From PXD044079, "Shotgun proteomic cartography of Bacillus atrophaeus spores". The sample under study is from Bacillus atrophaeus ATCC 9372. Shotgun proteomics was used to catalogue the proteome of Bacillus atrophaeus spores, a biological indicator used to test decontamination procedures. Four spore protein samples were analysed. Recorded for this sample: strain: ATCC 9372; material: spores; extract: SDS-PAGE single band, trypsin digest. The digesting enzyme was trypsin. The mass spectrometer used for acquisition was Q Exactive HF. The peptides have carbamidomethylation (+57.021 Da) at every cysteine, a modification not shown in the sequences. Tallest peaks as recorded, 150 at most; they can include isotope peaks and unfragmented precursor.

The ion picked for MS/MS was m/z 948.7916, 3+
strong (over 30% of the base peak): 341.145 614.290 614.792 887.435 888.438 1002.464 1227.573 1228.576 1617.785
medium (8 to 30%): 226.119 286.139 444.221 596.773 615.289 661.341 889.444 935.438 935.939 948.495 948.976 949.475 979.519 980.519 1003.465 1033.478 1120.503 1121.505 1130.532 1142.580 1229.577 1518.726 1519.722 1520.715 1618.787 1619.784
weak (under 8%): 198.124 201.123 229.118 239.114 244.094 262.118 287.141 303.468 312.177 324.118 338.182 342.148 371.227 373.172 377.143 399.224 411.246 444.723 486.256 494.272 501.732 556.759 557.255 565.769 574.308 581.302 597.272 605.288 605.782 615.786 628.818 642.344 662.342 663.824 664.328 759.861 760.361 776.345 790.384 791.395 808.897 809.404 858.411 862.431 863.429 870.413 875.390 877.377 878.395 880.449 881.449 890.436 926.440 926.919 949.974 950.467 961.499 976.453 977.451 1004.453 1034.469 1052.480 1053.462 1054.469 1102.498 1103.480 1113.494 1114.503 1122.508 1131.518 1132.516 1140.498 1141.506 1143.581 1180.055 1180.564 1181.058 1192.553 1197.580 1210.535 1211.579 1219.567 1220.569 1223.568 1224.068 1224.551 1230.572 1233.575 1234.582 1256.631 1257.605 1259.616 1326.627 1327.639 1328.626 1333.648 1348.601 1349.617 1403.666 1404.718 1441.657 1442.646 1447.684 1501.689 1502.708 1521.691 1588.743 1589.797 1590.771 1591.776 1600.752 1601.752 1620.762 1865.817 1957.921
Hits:
1. GLDISGVTHVYNFDVPQDPESYVHR (98%)
Modifications: none | Theoretical neutral mass: 2843.3515 Da | Mass error: +0.5 ppm | Protein: DEAD-box ATP-dependent RNA helicase CshA (cshA, A0ABM5M4I0) | Location: 304-328 | Protein's organism: Bacillus atrophaeus | Precursor neutral mass: 2843.353 Da | Order not fixed by the main ion series: G1-D3, G6-V7, T8-H9, H24-R25
Fragment assignments: 312.177 y2 | 411.246 y3 | 574.308 y4 | 661.341 y5 | 790.384 y6 | 887.435 y7 | 444.221 y7^2 | 1002.464 y8 | 501.732 y8^2 | 1130.532 y9 | 565.769 y9^2 | 1227.573 y10 | 614.290 y10^2 | 1326.627 y11 | 663.824 y11^2 | 1441.657 y12 | 1588.743 y13 | 1180.055 y20^2 | 1223.568 y21^2 | 286.139 b3 | 399.224 b4 | 486.256 b5 | 642.344 b7 | 880.449 b9 | 979.519 b10 | 1142.580 b11 | 1256.631 b12 | 628.818 b12^2 | 1518.726 b14 | 759.861 b14^2 | 1617.785 b15 | 809.404 b15^2 | 1957.921 b18 | 870.413 y7-NH3 | 1113.494 y9-NH3 | 556.759 y9-H2O^2 | 557.255 y9-NH3^2 | 1210.535 y10-NH3 | 605.288 y10-H2O^2 | 605.782 y10-NH3^2 | 1328.626 y23-H2O^2 | 862.431 b9-H2O | 961.499 b10-H2O | 1501.689 b14-NH3 | 1600.752 b15-NH3 | 371.227 a4 | 1589.797 a15 | 198.124 internal PQ-CO | 201.123 internal IS | 226.119 internal PQ | 229.118 internal LD | 239.114 internal TH | 244.094 internal QD | 262.118 internal NF | 338.182 internal VTH | 341.145 internal PQD | 373.172 internal DISG | 377.143 internal NFD | 287.141 b3 M+1 | 342.148 internal PQD M+1 | 444.723 y7^2 M+1 | 614.792 y10^2 M+1 | 615.289 y10^2 M+2 | 615.786 y10^2 M+3 | 662.342 y5 M+1 | 664.328 y11^2 M+1 | 760.361 b14^2 M+1 | 863.429 b9-H2O M+1 | 881.449 b9 M+1 | 888.438 y7 M+1 | 889.444 y7 M+2 | 980.519 b10 M+1 | 1003.465 y8 M+1 | 1114.503 y9-NH3 M+1 | 1143.581 b11 M+1 | 1180.564 y20^2 M+1 | 1181.058 y20^2 M+2 | 1224.068 y21^2 M+1 | 1228.576 y10 M+1 | 1229.577 y10 M+2 | 1230.572 y10 M+3 | 1327.639 y11 M+1 | 1519.722 b14 M+1 | 1520.715 b14 M+2 | 1601.752 b15-NH3 M+1 | 1618.787 b15 M+1 | 1619.784 b15 M+2